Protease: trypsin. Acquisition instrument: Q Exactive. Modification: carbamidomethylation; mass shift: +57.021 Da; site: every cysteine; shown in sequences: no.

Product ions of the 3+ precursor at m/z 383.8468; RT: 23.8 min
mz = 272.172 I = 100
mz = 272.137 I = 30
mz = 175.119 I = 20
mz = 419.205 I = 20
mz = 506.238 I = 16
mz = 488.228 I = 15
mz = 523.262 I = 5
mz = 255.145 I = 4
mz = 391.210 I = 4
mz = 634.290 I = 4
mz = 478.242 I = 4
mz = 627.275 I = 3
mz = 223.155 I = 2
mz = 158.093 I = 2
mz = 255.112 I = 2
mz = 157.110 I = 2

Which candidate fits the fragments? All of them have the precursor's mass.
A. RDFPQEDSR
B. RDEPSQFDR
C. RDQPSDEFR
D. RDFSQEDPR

D
The b and y ion matches total 4 for A, 2 for B, 2 for C and 6 for D.

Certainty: confident, 99%
Explained peaks: 175.119 is y1; 272.172 is y2; 272.137 is b2; 419.205 is b3; 506.238 is b4; 634.290 is b5; 157.110 is y1-H2O; 158.093 is y1-NH3; 255.145 is y2-NH3; 627.275 is y5-NH3; 255.112 is b2-NH3; 488.228 is b4-H2O; 391.210 is a3; 478.242 is a4